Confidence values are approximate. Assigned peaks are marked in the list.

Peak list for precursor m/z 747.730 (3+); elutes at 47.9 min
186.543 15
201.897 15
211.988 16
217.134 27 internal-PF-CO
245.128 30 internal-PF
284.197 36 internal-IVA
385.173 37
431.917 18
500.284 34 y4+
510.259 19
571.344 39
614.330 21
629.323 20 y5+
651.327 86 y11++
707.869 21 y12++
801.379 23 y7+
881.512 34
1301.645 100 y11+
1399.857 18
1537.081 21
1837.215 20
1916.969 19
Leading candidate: ESDVIVALIPFQKGDEPIDR
Confidence in the match: 0.90
Calculated monoisotopic mass: 2240.1689 Da
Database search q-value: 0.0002
From protein: GTPase Era (era, Q8KFN3)
Position in protein: 87-106
Taxon: Chlorobaculum tepidum
Neutral mass: 2240.168 Da

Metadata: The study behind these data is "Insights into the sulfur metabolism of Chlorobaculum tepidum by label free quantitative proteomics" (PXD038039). Sample from Chlorobaculum tepidum TLS. Conditions of this sample: material: extracellular sulfur globules; time: 40 hours post incubation. The sample was digested using trypsin. The technique used to fragment the peptides was HCD.